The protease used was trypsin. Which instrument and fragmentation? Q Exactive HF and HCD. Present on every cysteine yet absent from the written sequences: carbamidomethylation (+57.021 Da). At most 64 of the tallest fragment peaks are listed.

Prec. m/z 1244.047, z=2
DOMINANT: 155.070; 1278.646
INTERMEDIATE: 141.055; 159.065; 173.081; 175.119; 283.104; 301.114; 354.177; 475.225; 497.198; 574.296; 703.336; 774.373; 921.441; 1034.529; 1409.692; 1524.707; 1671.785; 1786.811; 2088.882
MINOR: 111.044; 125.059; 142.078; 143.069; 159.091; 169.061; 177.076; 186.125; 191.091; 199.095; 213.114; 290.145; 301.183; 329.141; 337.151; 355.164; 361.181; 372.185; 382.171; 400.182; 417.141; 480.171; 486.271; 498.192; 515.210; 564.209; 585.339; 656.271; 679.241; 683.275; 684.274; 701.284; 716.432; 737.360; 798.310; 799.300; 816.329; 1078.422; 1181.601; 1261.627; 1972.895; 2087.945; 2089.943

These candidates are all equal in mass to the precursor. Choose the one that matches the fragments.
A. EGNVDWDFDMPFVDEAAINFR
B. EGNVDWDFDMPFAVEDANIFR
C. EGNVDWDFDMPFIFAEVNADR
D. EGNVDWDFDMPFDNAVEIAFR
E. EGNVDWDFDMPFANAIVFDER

C, EGNVDWDFDMPFIFAEVNADR.

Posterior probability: 0.99
Matched peaks: 159.09 imm(W) | 169.06 b2-H2O | 175.12 y1 | 283.10 b3-H2O | 290.15 y2 | 301.11 b3 | 361.18 y3 | 372.19 a4 | 382.17 b4-H2O | 400.18 b4 | 417.14 internal DWD | 475.23 y4 | 497.20 b5-H2O | 498.19 b5-NH3 | 515.21 b5 | 564.21 internal DWDF | 574.30 y5 | 683.28 b6-H2O | 684.27 b6-NH3 | 701.28 b6 | 703.34 y6 | 774.37 y7 | 798.31 b7-H2O | 799.30 b7-NH3 | 816.33 b7 | 921.44 y8 | 1034.53 y9 | 1078.42 b9 | 1181.60 y10 | 1261.63 y11-NH3 | 1278.65 y11 | 1409.69 y12 | 1524.71 y13 | 1671.79 y14 | 1786.81 y15 | 1972.90 y16 | 2087.95 y17